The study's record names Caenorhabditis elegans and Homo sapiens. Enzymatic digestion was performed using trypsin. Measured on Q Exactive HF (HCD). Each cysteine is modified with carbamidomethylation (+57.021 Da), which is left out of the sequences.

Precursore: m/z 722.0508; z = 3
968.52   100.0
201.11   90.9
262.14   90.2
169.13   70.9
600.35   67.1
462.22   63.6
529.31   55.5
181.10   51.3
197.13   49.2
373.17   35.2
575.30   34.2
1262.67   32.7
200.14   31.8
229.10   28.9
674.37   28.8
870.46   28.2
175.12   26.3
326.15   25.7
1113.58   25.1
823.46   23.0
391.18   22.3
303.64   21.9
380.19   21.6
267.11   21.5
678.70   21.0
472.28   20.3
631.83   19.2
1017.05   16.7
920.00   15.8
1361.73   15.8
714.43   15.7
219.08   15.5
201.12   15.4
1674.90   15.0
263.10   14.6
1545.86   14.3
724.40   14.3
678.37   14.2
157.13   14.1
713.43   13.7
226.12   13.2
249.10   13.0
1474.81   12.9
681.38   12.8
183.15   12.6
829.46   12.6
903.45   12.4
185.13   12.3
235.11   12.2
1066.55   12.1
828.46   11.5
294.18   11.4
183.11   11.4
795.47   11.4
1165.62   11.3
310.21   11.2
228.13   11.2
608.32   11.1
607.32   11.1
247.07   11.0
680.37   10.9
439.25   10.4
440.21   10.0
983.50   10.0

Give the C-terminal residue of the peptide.
Residue: lysine (K).

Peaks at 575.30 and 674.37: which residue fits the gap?
The gap is 99.07, which matches valine (V), residue mass 99.07.

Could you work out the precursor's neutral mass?
2163.131 Da, from (m/z − 1.00728) × 3.

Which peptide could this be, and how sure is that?
MPPVLEERVPINDVLAEDK
Match confidence: 0.99

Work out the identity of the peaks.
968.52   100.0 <y17^2+>
201.11   90.9 <a2>
262.14   90.2 <y2>
169.13   70.9 <?>
600.35   67.1 <?>
462.22   63.6 <y4>
529.31   55.5 <?>
181.10   51.3 <?>
197.13   49.2 <?>
373.17   35.2 <y3-H2O>
575.30   34.2 <y5>
1262.67   32.7 <?>
200.14   31.8 <?>
229.10   28.9 <b2>
674.37   28.8 <y6>
870.46   28.2 <y15^2+>
175.12   26.3 <?>
326.15   25.7 <b3>
1113.58   25.1 <y10>
823.46   23.0 <?>
391.18   22.3 <y3>
303.64   21.9 <?>
380.19   21.6 <?>
267.11   21.5 <?>
678.70   21.0 <y18^3+ isotope>
472.28   20.3 <?>
631.83   19.2 <?>
1017.05   16.7 <y18^2+>
920.00   15.8 <y16^2+>
1361.73   15.8 <?>
714.43   15.7 <?>
219.08   15.5 <?>
201.12   15.4 <?>
1674.90   15.0 <?>
263.10   14.6 <?>
1545.86   14.3 <?>
724.40   14.3 <internal PVLEER>
678.37   14.2 <y18^3+>
157.13   14.1 <?>
713.43   13.7 <?>
226.12   13.2 <?>
249.10   13.0 <?>
1474.81   12.9 <?>
681.38   12.8 <?>
183.15   12.6 <?>
829.46   12.6 <?>
903.45   12.4 <y8>
185.13   12.3 <?>
235.11   12.2 <?>
1066.55   12.1 <?>
828.46   11.5 <?>
294.18   11.4 <internal PPV>
183.11   11.4 <?>
795.47   11.4 <?>
1165.62   11.3 <?>
310.21   11.2 <internal PVL>
228.13   11.2 <?>
608.32   11.1 <?>
607.32   11.1 <?>
247.07   11.0 <?>
680.37   10.9 <?>
439.25   10.4 <internal PVLE>
440.21   10.0 <internal PIND>
983.50   10.0 <?>
Probable second peptide in the scan: EHINLGCDMDFDIAGPSIR, charge 3, m/z 720.66; its peaks: 175.12 -> y1, 267.11 -> b2, 380.19 -> b3, 472.28 -> y4, 529.31 -> y5, 600.35 -> y6, 607.32 -> b5, 713.43 -> y7, 828.46 -> y8